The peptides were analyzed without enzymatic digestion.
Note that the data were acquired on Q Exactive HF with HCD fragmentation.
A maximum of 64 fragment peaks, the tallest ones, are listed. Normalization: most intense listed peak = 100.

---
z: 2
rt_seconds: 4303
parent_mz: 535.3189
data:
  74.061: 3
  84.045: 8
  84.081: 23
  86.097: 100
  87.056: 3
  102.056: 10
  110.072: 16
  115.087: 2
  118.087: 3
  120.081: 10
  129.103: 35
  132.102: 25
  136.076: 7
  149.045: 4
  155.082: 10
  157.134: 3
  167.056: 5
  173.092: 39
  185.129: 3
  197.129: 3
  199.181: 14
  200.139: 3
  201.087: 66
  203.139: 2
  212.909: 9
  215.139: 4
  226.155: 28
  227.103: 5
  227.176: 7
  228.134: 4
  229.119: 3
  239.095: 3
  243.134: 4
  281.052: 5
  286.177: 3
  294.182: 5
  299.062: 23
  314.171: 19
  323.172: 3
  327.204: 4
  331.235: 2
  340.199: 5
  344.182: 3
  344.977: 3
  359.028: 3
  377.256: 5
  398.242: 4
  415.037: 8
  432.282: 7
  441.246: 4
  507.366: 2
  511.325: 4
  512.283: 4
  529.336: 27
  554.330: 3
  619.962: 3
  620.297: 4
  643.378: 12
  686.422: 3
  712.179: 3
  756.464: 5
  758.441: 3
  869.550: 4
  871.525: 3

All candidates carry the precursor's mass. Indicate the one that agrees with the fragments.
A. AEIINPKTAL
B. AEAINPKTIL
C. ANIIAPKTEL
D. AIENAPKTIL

Best fit: A

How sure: 0.99
Marked peaks: {"y1 +L": 132.102, "y2 +A": 203.139, "y4 +KT": 432.282, "y5 +P": 529.336, "y6 +N": 643.378, "y7 +I": 756.464, "y8 +I": 869.550, "b2 +AE": 201.087, "b3 +I": 314.171, "y2-H2O": 185.129, "y5-H2O": 511.325, "a2": 173.092, "a3": 286.177, "internal-II-CO": 199.181, "internal-IN-CO": 200.139, "internal-EI-CO": 215.139, "internal-PK": 226.155, "internal-II": 227.176, "internal-IN": 228.134, "internal-EI": 243.134, "internal-PKT": 327.204, "internal-NPK": 340.199, "internal-PKTA": 398.242, "internal-NPKT": 441.246, "Imm-T": 74.061, "Imm-E-H2O": 84.045, "Imm-K-NH3": 84.081, "Imm-L/I": 86.097, "Imm-N": 87.056, "Imm-E": 102.056}